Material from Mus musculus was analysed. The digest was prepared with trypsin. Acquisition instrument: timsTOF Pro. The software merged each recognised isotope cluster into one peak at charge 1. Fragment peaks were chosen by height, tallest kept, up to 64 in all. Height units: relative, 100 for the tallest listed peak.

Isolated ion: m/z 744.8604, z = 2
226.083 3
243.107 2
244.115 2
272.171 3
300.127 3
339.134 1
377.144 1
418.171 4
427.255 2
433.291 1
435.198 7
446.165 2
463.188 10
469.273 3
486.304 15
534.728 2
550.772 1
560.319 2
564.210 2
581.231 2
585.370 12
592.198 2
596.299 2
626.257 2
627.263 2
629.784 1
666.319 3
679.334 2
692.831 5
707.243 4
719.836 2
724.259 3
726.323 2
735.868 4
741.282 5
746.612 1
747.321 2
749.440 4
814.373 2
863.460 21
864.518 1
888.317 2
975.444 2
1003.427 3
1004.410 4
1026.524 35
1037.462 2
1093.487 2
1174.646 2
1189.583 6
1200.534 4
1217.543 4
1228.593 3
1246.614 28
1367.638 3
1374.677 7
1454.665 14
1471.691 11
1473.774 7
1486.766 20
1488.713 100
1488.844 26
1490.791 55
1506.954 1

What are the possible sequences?
#1 NQGYYDYVK[hydroxyisobutyryl]PR (0.90)

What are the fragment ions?
226.083 → b(2)-NH3
243.107 → b(2)
272.171 → y(2)
300.127 → b(3)
435.198 → a(4)
446.165 → b(4)-NH3
463.188 → b(4)
469.273 → y(3)-NH3
486.304 → y(3)
585.370 → y(4)
626.257 → b(5)
679.334 → y(10)-NH3^2+
724.259 → b(6)-NH3
741.282 → b(6)
863.460 → y(6)
1003.427 → b(8)
1026.524 → y(7)
1189.583 → y(8)
1200.534 → b(9)-NH3
1217.543 → b(9)
1228.593 → y(9)-H2O
1246.614 → y(9)
1374.677 → y(10)
1488.713 → prec

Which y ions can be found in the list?
y2, y3, y4, y6, y7, y8, y9 and y10.

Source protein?
2-oxoglutarate dehydrogenase complex component E1 (Ogdh, Q60597), residues 962 to 972.

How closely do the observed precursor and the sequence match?
The error is +1.2 ppm relative to the theoretical m/z of 744.8595.